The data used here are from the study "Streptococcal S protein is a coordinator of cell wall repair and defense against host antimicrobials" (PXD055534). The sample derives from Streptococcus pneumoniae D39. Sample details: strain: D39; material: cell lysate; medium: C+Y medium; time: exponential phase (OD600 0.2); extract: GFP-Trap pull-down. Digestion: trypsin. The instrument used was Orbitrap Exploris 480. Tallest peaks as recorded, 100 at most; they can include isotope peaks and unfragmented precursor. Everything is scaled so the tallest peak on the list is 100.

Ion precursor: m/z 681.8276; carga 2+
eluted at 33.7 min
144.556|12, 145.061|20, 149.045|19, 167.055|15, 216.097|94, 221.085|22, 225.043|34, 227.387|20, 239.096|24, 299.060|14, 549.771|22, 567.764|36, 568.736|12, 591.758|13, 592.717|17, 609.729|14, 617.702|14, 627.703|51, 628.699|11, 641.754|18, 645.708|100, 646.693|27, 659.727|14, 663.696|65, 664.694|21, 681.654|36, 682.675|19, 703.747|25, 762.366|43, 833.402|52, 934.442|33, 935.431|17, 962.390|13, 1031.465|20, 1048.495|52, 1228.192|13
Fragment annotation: y7 at 762.366 | y8 +A at 833.402 | y9 +T at 934.442 | y10 +N at 1048.495 | b2 +SG at 145.061 | b3 +A at 216.097 | y10-NH3 at 1031.465
Sequence: SGAVNTAGNSVEEK
Confidence in the match: 90%
Modifications: none
Calculated mass: 1361.6423 Da
Error: -1.2 ppm
Explained intensity: 30%
Protein: Branched-chain amino acid ABC transporter, amino acid-binding protein (livJ, A0A0H2ZLW7)
Neutral mass: 1361.641 Da
Order not fixed by the main ion series: S1-G2, G8-K14